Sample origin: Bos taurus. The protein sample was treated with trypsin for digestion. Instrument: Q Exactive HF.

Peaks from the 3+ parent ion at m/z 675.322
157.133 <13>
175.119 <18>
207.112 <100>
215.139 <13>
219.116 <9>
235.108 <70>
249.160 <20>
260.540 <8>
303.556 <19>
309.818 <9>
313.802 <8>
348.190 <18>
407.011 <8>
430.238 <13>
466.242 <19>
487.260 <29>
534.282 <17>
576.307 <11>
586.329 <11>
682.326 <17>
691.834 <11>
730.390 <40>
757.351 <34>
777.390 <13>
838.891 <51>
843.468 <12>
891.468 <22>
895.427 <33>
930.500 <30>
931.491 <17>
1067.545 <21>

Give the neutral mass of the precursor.
Evaluating 3 × (m/z − 1.00728) gives 2022.944 Da.

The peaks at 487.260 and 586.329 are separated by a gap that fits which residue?
A difference of 99.069 is observed; it matches valine (V), residue mass 99.068.

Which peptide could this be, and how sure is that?
#1 AYLYMDEAHSIGSVGPTGR: 99%

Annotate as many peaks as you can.
207.112 → a2+
235.108 → b2+
838.891 → y16++
730.390 → y8+
757.351 → y15++
895.427 → y17++
930.500 → y10+
487.260 → y5+
1067.545 → y11+
348.190 → b3+
175.119 → y1+
534.282 → y11++
430.238 → y4+
843.468 → y9+
586.329 → y6+
691.834 → y14++

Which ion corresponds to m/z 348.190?
The ion b3+ gives the peak at m/z 348.190; it corresponds to the first 3 residues (AYL), charge 1+.

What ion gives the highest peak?
m/z 207.112 is assigned as a2+, that is, the first 2 residues (AY), charge 1+, minus CO.

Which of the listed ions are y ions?
y1, y4, y5, y6, y8, y9, y10, y11, y14, y15, y16 and y17.